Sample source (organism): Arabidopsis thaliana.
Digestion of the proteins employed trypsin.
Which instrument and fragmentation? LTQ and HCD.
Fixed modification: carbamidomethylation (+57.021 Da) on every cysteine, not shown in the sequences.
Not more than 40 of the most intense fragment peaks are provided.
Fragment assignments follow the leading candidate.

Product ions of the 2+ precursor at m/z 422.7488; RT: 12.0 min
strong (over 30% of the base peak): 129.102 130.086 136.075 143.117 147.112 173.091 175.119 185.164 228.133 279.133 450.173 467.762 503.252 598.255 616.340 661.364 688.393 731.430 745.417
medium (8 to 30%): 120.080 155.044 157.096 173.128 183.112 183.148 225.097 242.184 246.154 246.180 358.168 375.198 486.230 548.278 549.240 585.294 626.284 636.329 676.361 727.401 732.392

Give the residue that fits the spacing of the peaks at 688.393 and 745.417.
A gap of 57.024 fits glycine (G), residue mass 57.021.

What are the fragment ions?
147.112 -> y1 | 688.393 -> y6 | 745.417 -> y7 | 157.096 -> b2 | 358.168 -> b4 | 585.294 -> b6 | 130.086 -> y1-NH3 | 242.184 -> y2-H2O | 727.401 -> y7-H2O | 129.102 -> a2

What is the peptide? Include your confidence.
VGSNVQLK - secure

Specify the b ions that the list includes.
b2, b4 and b6.